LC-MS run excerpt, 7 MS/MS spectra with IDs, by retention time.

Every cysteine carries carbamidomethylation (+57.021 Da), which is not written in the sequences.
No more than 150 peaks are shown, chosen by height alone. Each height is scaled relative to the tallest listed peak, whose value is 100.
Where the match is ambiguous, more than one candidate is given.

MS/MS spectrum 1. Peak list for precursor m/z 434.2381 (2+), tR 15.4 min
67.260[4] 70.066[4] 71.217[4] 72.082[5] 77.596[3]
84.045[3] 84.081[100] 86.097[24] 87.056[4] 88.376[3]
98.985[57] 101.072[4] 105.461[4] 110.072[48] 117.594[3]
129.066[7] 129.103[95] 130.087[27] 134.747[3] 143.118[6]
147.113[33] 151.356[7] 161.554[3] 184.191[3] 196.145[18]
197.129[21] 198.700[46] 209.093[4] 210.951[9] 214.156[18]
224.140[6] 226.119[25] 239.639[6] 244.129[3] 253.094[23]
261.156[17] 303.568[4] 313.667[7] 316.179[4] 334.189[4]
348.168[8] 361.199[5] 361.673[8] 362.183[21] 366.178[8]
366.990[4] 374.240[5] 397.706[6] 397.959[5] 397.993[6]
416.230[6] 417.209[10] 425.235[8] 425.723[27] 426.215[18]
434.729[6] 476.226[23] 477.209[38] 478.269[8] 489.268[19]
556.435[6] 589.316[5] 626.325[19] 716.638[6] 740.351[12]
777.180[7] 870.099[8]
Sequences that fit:
  QIHDLNK: 99%
Share of listed intensity explained: 58% | Bonds covered: 5 of 6 | Protein: Formimidoylglutamase (hutG, A0AAE6M9M9) | Position in protein: 187-193 | Precursor neutral mass: 866.462 Da
Annotated peaks: 84.045 is imm(Q-NH3), 84.081 is imm(K-NH3), 86.097 is imm(L/I), 87.056 is imm(N), 101.072 is a1, 110.072 is imm(H), 129.103 is y1-H2O, 130.087 is y1-NH3, 147.113 is y1, 214.156 is a2, 224.140 is b2-H2O, 244.129 is y2-NH3, 261.156 is y2, 313.667 is y5²⁺, 361.199 is b3-H2O, 362.183 is b3-NH3, 366.178 is int(IHD), 374.240 is y3, 425.235 is parent-H2O²⁺, 425.723 is parent-NH3²⁺, 476.226 is b4-H2O, 477.209 is b4-NH3, 489.268 is y4, 589.316 is b5-H2O, 626.325 is y5

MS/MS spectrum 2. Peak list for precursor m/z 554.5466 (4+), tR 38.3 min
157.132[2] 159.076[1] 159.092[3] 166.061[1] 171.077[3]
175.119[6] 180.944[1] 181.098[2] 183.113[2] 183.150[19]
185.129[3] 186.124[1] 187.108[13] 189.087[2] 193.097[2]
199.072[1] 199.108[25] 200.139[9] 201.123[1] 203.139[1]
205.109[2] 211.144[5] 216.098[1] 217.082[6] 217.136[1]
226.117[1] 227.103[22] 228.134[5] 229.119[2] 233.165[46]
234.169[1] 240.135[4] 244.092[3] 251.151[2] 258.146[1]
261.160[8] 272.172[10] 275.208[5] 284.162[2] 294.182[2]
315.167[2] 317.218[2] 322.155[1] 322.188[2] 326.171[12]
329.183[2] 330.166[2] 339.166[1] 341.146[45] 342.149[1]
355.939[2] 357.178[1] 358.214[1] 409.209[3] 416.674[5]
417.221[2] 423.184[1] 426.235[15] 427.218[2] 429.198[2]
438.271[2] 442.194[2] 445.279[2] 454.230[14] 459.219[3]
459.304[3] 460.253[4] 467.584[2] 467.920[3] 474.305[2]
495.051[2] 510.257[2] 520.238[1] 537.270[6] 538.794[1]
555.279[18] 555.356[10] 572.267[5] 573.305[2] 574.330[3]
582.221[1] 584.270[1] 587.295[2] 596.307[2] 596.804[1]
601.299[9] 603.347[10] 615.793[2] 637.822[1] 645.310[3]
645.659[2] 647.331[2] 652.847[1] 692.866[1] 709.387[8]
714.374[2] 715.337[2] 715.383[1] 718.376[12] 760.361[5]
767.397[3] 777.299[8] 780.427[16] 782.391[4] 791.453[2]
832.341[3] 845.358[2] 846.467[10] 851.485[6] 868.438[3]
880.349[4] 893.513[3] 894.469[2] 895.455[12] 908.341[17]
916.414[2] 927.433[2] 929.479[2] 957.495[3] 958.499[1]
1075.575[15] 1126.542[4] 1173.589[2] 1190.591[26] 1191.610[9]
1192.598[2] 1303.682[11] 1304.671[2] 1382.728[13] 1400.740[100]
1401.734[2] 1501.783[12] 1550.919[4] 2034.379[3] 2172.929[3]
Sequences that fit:
  FIPENITPIDTQKDEQAKK: 99%
Share of listed intensity explained: 66% | Bonds covered: 13 of 18 | Protein: Uncharacterized protein (TPHV1_360002, A0A0B7GUX9) | Position in protein: 30-48 | Precursor neutral mass: 2214.157 Da
Annotated peaks: 181.098 is int(TP-H2O), 183.150 is int(IP-CO), 189.087 is int(DT-CO), 199.072 is int(DT-H2O), 199.108 is int(TP), 200.139 is int(AK), 201.123 is int(ID-CO), 211.144 is int(IP), 217.082 is int(DT), 227.103 is int(PE), 228.134 is int(NI), 229.119 is int(ID), 233.165 is a2, 234.169 is a2 isotope, 244.092 is int(EN), 261.160 is b2, 275.208 is y2, 326.171 is int(PID), 329.183 is int(NIT), 330.166 is int(IDT), 339.166 is int(ENI-H2O), 341.146 is int(PEN), 342.149 is int(PEN) isotope, 357.178 is int(ENI), 358.214 is b3, 426.235 is int(NITP), 427.218 is int(TPID), 454.230 is int(IPEN), 467.584 is y12³⁺, 474.305 is y4, 555.279 is int(PENIT), 573.305 is a5, 584.270 is b5-NH3, 587.295 is y10-NH3²⁺, 601.299 is b5, 603.347 is y5, 718.376 is y6, 846.467 is y7, 894.469 is b8-H2O, 895.455 is b8-NH3, 929.479 is y16²⁺, 957.495 is y8-NH3, 958.499 is y8-NH3 isotope, 1075.575 is y9, 1190.591 is y10, 1303.682 is y11, 1382.728 is y12-H2O, 1400.740 is y12, 1401.734 is y12 isotope, 1501.783 is y13
Apparently also in the isolation window: SGAVIPHVYAAGEVTGGVHGANR, 4+, precursor 555.54. Ions: 175.119 is y1, 216.098 is b3, 315.167 is b4, 417.221 is y4, 868.438 is y9

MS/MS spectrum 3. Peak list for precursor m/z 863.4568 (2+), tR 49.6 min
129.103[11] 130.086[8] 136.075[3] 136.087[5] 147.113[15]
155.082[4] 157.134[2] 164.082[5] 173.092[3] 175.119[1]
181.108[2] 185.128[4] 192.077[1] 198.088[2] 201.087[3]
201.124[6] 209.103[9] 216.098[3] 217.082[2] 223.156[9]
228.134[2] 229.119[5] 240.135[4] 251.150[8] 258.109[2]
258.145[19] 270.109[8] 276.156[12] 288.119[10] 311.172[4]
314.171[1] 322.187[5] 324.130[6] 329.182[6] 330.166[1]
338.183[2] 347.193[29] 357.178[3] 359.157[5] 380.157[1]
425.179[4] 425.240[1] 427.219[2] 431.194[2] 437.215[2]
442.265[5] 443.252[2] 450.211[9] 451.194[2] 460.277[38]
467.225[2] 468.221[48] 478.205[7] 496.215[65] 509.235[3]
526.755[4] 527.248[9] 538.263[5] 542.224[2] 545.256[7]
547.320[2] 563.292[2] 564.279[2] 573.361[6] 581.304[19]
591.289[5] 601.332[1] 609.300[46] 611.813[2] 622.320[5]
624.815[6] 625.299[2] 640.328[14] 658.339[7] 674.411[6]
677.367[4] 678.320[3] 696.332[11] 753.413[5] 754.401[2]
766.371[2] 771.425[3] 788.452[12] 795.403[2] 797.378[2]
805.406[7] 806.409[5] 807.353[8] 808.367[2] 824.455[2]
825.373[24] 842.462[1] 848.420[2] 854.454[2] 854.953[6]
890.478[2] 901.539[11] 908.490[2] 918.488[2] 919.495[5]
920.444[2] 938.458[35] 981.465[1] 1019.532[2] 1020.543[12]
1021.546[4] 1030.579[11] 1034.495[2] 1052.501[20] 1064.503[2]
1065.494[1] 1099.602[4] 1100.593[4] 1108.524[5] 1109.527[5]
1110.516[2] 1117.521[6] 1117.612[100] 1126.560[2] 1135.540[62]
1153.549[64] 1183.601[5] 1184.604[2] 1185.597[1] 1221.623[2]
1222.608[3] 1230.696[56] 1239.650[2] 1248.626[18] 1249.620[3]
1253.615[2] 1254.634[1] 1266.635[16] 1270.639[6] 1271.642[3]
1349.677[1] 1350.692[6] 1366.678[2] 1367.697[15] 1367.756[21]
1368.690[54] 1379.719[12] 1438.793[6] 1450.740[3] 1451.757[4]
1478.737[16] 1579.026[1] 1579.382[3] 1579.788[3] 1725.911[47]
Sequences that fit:
  ATDAHISEINTILAEK: 99%
Share of listed intensity explained: 75% | Bonds covered: 14 of 15 | Protein: Ribosome-recycling factor (frr, A0A0B7GRI9) | Position in protein: 162-177 | Precursor neutral mass: 1724.899 Da
Annotated peaks: 129.103 is y1-H2O, 130.086 is y1-NH3, 147.113 is y1, 155.082 is b2-H2O, 157.134 is int(LA-CO), 173.092 is b2, 181.108 is int(AH-CO), 185.128 is int(LA), 198.088 is int(NT-H2O), 201.087 is int(AE), 201.124 is int(IS), 209.103 is int(AH), 216.098 is int(NT), 217.082 is int(TD), 223.156 is int(HI-CO), 228.134 is int(IN), 251.150 is int(HI), 258.145 is y2-H2O, 270.109 is b3-H2O, 276.156 is y2, 288.119 is b3, 314.171 is int(LAE), 322.187 is int(AHI), 324.130 is int(DAH), 329.182 is y3-H2O, 330.166 is y3-NH3, 338.183 is int(HIS), 347.193 is y3, 359.157 is b4, 425.179 is int(TDAH), 437.215 is int(DAHI), 442.265 is y4-H2O, 443.252 is y4-NH3, 460.277 is y4, 467.225 is int(HISE), 468.221 is a5, 478.205 is b5-H2O, 496.215 is b5, 526.755 is b10²⁺, 573.361 is y5, 581.304 is a6, 591.289 is b6-H2O, 609.300 is b6, 624.815 is b12-H2O²⁺, 674.411 is y6, 678.320 is b7-H2O, 696.332 is b7, 771.425 is y7-NH3, 788.452 is y7, 797.378 is a8, 825.373 is b8, 854.454 is parent-H2O²⁺, 901.539 is y8, 920.444 is b9-H2O, 938.458 is b9, 1030.579 is y9, 1034.495 is b10-H2O, 1052.501 is b10, 1099.602 is y10-H2O, 1100.593 is y10-NH3, 1117.612 is y10, 1135.540 is b11-H2O, 1153.549 is b11, 1230.696 is y11, 1248.626 is b12-H2O, 1249.620 is b12-H2O isotope, 1266.635 is b12, 1367.756 is y12, 1379.719 is b13, 1438.793 is y13, 1579.788 is b15, 1725.911 is parent
Apparently also in the isolation window: VEQPSYTIEESIATR, 2+, precursor 861.93. Ions: 175.119 is y1, 229.119 is b2, 357.178 is b3, 547.320 is y5, 805.406 is y7, 918.488 is y8, 1019.532 is y9, 1366.678 is y12

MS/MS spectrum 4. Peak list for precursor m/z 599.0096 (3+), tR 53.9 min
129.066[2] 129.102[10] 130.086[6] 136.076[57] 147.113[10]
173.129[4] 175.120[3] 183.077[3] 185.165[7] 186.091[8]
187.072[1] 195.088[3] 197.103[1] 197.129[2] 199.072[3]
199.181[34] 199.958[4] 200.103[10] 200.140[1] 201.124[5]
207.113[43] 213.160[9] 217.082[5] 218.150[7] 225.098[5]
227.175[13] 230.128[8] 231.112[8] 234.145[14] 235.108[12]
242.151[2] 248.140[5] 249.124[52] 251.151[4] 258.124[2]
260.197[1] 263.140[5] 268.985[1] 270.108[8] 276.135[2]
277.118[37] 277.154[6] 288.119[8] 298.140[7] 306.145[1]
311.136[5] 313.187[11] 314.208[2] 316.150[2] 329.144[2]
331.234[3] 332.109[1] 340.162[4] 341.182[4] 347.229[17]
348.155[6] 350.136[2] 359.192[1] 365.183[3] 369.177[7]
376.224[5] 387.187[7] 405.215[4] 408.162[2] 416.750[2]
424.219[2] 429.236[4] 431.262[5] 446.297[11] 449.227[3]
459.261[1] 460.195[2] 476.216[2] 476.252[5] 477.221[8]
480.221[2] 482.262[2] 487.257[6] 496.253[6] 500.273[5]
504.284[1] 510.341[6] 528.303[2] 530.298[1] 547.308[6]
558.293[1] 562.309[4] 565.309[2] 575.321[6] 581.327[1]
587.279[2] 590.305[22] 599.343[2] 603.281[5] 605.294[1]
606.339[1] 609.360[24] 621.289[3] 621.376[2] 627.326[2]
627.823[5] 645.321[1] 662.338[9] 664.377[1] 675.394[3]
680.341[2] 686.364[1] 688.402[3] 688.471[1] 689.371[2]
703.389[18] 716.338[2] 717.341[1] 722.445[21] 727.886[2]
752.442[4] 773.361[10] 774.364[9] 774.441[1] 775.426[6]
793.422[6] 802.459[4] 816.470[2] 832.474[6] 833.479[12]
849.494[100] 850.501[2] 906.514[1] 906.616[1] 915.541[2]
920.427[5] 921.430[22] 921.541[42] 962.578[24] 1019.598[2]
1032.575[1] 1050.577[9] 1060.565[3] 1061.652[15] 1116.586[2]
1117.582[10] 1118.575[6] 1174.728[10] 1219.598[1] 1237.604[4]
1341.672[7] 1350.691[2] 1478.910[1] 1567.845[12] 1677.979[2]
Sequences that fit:
  AYADTVIVIPNQHLLK: 99%
Share of listed intensity explained: 37% | Bonds covered: 10 of 15 | Protein: Cell division protein FtsZ (ftsZ, A0A0B7GQU0) | Position in protein: 161-176 | Precursor neutral mass: 1794.007 Da
Annotated peaks: 129.102 is y1-H2O, 130.086 is y1-NH3, 136.076 is imm(Y), 147.113 is y1, 207.113 is a2, 235.108 is b2, 260.197 is y2, 270.108 is int(ADT-H2O), 288.119 is int(ADT), 298.140 is int(DTV-H2O), 306.145 is b3, 314.208 is int(TVI), 316.150 is int(DTV), 340.162 is int(PNQ), 350.136 is int(YAD), 387.187 is int(ADTV), 429.236 is int(DTVI), 477.221 is int(PNQH), 510.341 is y4, 590.305 is int(PNQHL), 603.281 is b6-H2O, 621.289 is b6, 621.376 is y5-NH3, 703.389 is int(PNQHLL), 752.442 is y6, 832.474 is y7-NH3, 849.494 is y7, 962.578 is y8, 1061.652 is y9, 1174.728 is y10
Apparently also in the isolation window: FEAQIYVLSK, 2+, precursor 599.33. Ions: 234.145 is y2, 277.118 is b2, 347.229 is y3, 348.155 is b3, 446.297 is y4, 476.216 is b4, 609.360 is y5, 722.445 is y6, 850.501 is y7, 921.541 is y8, 1050.577 is y9

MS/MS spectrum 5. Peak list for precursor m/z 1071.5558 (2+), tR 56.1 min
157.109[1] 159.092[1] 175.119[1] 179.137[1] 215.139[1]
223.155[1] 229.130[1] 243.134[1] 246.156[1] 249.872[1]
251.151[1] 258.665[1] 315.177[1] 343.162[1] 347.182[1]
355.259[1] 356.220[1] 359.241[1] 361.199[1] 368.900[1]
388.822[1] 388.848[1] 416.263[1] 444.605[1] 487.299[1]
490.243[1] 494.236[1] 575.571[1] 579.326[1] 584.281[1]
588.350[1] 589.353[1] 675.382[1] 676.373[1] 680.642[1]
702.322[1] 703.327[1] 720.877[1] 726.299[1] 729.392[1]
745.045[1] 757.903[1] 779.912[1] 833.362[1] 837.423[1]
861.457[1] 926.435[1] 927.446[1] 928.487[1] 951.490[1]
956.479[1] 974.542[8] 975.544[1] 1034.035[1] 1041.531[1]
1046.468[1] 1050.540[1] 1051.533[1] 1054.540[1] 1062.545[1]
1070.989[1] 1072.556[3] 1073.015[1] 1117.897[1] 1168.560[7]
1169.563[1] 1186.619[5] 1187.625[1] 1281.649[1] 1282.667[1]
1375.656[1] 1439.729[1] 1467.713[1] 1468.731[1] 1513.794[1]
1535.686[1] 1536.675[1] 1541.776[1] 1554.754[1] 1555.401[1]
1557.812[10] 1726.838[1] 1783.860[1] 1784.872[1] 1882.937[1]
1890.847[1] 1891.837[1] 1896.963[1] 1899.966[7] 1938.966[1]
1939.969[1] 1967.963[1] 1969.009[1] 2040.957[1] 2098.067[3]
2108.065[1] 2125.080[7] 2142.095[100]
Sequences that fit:
  IELNDTNRPDLWSTAGLAR: 90%
Share of listed intensity explained: 84% | Bonds covered: 13 of 18 | Precursor neutral mass: 2141.097 Da
Annotated peaks: 157.109 is y1-H2O, 159.092 is imm(W), 175.119 is y1, 215.139 is a2, 229.130 is y2-NH3, 243.134 is b2, 246.156 is y2, 343.162 is int(LND), 356.220 is b3, 359.241 is y3, 416.263 is y4, 487.299 is y5, 588.350 is y6, 589.353 is y6 isotope, 675.382 is y7, 861.457 is y8, 928.487 is a8, 956.479 is b8, 974.542 is y9, 975.544 is y9 isotope, 1062.545 is parent-H2O²⁺, 1168.560 is b10, 1169.563 is b10 isotope, 1186.619 is y11, 1187.625 is y11 isotope, 1281.649 is b11, 1439.729 is y13-NH3, 1467.713 is b12, 1554.754 is b13, 1557.812 is y14, 1726.838 is b15, 1783.860 is b16, 1784.872 is b16 isotope, 1882.937 is y17-NH3, 1899.966 is y17, 2142.095 is parent

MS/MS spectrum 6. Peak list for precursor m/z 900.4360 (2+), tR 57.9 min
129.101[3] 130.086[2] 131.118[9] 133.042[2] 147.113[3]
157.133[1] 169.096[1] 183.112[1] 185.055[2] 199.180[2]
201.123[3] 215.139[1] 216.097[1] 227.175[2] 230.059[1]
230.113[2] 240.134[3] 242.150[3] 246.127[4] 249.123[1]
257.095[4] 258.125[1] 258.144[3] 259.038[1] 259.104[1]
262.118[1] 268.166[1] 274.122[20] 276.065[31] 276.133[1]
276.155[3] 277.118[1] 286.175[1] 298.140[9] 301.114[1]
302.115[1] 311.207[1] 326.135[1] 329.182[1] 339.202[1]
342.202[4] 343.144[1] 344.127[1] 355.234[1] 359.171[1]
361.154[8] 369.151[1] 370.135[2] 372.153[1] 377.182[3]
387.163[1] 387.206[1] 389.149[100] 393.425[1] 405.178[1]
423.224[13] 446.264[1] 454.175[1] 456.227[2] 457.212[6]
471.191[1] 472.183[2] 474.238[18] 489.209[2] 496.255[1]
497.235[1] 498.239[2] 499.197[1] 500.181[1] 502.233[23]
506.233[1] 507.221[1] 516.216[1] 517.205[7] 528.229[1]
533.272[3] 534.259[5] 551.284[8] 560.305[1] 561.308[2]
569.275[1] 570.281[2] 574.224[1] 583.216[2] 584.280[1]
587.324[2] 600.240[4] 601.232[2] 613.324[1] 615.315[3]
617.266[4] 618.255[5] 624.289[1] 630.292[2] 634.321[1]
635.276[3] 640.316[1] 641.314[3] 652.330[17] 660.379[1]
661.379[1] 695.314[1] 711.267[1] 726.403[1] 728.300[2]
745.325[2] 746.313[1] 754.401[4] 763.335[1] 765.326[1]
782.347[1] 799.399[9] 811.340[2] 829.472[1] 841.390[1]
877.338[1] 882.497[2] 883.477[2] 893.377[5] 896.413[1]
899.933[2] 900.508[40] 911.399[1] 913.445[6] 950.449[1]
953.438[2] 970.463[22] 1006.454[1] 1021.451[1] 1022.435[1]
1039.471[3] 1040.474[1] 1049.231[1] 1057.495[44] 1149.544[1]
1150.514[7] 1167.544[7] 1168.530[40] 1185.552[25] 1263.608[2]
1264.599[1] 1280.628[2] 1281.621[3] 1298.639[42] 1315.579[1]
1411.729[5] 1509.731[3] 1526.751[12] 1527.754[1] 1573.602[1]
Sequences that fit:
  ICDIIQSGNFTQFEK: 99%
Share of listed intensity explained: 72% | Bonds covered: 13 of 14 | Precursor neutral mass: 1798.857 Da
Annotated peaks: 129.101 is y1-H2O, 130.086 is y1-NH3, 133.042 is imm(C(cam)), 147.113 is y1, 199.180 is int(II-CO), 216.097 is int(QS), 227.175 is int(II), 230.113 is int(TQ), 242.150 is int(IQ), 246.127 is a2, 249.123 is int(FT), 258.144 is y2-H2O, 259.104 is int(SGN), 262.118 is int(NF), 274.122 is b2, 276.065 is int(CD), 276.133 is int(QF), 276.155 is y2, 277.118 is int(FE), 329.182 is int(IQS), 342.202 is int(DII), 355.234 is int(IIQ), 359.171 is int(FTQ-H2O), 361.154 is a3, 377.182 is int(FTQ), 387.163 is int(QSGN), 389.149 is b3, 405.178 is int(QFE), 423.224 is y3, 474.238 is a4, 502.233 is b4, 533.272 is y4-H2O, 534.259 is y4-NH3, 551.284 is y4, 584.280 is y10-H2O²⁺, 587.324 is a5, 615.315 is b5, 634.321 is y5-H2O, 641.314 is y11-NH3²⁺, 652.330 is y5, 799.399 is y6, 896.413 is y7-NH3, 913.445 is y7, 953.438 is y8-NH3, 970.463 is y8, 1057.495 is y9, 1167.544 is y10-H2O, 1168.530 is y10-NH3, 1185.552 is y10, 1280.628 is y11-H2O, 1281.621 is y11-NH3, 1298.639 is y11, 1411.729 is y12, 1509.731 is y13-NH3, 1526.751 is y13, 1527.754 is y13 isotope

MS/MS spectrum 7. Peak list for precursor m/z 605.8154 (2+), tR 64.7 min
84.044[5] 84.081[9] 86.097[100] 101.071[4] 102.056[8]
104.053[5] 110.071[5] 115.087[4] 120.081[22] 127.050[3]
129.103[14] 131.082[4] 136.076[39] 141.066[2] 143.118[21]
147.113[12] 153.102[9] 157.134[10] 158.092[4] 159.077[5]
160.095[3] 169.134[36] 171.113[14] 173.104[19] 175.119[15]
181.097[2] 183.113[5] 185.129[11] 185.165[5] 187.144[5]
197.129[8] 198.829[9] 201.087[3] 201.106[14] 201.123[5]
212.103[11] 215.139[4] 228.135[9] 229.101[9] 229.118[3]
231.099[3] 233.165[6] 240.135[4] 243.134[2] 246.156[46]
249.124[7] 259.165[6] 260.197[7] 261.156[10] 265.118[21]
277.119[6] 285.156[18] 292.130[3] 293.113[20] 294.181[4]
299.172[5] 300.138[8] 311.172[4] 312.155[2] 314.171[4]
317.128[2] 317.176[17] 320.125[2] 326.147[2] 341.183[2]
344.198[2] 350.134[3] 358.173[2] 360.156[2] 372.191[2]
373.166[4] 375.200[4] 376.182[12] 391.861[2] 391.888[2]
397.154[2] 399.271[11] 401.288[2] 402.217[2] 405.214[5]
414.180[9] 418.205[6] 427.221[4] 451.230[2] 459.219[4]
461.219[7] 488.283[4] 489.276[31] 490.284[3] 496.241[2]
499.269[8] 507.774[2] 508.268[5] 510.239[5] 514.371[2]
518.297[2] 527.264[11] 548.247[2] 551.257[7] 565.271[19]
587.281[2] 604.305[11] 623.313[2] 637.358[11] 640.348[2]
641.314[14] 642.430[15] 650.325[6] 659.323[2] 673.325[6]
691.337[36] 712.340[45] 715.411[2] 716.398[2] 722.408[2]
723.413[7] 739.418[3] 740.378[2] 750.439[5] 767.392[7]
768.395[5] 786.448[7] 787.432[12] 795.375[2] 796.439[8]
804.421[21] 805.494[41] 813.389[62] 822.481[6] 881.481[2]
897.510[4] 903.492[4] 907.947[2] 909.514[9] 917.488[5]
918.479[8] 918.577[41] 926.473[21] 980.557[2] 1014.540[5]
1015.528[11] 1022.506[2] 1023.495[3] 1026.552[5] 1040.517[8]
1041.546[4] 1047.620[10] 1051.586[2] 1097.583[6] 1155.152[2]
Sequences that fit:
  GLNLTFFGDAR: 99%
Share of listed intensity explained: 31% | Bonds covered: 8 of 10 | Protein: Ornithine carbamoyltransferase (argI, A0A0B7GUI7) | Position in protein: 155-165 | Precursor neutral mass: 1209.616 Da
Annotated peaks: 86.097 is imm(L/I), 120.081 is imm(F), 143.118 is a2, 153.102 is b2-H2O, 158.092 is y1-NH3, 171.113 is b2, 175.119 is y1, 246.156 is y2, 285.156 is b3, 320.125 is int(FGD), 418.205 is y4, 548.247 is y5-NH3, 565.271 is y5, 712.340 is y6, 795.375 is y7-H2O, 813.389 is y7, 926.473 is y8, 1022.506 is y9-H2O, 1023.495 is y9-NH3, 1040.517 is y9
Apparently also in the isolation window: IAEFIFTEIK, 2+, precursor 605.84. Ions: 147.113 is y1, 185.129 is b2, 260.197 is y2, 314.171 is b3, 490.284 is y4, 637.358 is y5, 750.439 is y6, 897.510 is y7, 1026.552 is y8, 1097.583 is y9

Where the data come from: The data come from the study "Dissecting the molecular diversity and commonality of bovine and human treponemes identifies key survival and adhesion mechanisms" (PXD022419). Experimental condition: organism: Treponema phagedenis; material: cell pellet. Digestion was done with trypsin. The measurements were made on Q Exactive.